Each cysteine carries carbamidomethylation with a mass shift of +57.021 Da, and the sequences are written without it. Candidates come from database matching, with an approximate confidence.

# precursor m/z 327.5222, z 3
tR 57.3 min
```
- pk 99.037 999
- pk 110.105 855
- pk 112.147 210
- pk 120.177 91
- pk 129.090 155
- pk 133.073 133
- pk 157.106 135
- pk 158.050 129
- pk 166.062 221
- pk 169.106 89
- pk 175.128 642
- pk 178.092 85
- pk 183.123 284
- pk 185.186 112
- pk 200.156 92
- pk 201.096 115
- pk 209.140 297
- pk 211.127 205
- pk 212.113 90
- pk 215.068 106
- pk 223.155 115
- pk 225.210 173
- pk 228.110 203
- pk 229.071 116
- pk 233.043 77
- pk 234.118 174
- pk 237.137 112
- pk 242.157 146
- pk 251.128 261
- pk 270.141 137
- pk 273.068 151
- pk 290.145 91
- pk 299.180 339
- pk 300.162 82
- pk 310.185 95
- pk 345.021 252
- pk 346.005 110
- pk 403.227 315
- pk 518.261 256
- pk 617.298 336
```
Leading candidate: IIHVDIDR (prob. 90%)
Modified residues: none
Formula: C43H73N13O13
Calculated monoisotopic mass: 979.5451 Da
Bond coverage: 3 of 7
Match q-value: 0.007
Protein: Acetolactate synthase isozyme 1 large subunit (ilvB, P08142)
Residues: 303-310
Taxon: Escherichia coli
Residues whose order the peaks leave open: I1-V4, D7-R8
Fragment matches: 157.106 (y1-18), 223.155 (b4-18^2+), 251.128 (y4-17^2+), 290.145 (y2), 300.162 (y5-18^2+), 403.227 (y3), 518.261 (y4)

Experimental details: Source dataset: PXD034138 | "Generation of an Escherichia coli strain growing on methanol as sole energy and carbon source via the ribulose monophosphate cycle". The sample was taken from Escherichia coli. Sample details: material: cells. Proteins were subjected to digestion with trypsin. The instrument was Orbitrap Fusion Lumos.